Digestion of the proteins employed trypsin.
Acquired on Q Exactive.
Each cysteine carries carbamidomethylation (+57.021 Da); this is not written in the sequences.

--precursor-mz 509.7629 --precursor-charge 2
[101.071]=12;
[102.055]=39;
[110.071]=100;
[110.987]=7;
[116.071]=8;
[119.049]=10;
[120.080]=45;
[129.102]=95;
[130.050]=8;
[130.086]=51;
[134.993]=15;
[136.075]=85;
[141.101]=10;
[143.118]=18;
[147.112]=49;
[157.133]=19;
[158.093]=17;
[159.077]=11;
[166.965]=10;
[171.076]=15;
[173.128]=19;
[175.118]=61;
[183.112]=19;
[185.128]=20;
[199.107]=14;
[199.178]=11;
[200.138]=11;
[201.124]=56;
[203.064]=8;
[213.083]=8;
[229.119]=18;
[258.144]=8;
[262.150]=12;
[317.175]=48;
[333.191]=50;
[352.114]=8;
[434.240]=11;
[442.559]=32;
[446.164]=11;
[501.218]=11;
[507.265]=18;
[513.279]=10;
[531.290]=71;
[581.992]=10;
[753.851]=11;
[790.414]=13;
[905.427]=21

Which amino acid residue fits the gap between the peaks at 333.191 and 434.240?
Gap of 101.049 observed, consistent with residue mass 101.048 for threonine (T).

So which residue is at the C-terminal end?
Residue: lysine (K).

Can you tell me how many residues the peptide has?
Residues: 9.

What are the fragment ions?
ion	m/z
y1	147.112
y2	333.191
y3	434.240
y4	531.290
y7	790.414
y8	905.427
b2	229.119
y1-H2O	129.102
y1-NH3	130.086
y4-H2O	513.279
a2	201.124
a3	258.144

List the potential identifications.
IDGTTPTWK
Confidence: secure
Alternatives: none in contention

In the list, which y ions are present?
y1, y2, y3, y4, y7 and y8.

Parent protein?
Bacterial surface antigen (D15) domain-containing protein (HMPREF9195_01958, A0AA87NLP9, Treponema medium), residues 177 to 185.

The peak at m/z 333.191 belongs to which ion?
The signal at m/z 333.191 is annotated y2: the last 2 residues (WK), charge 1+.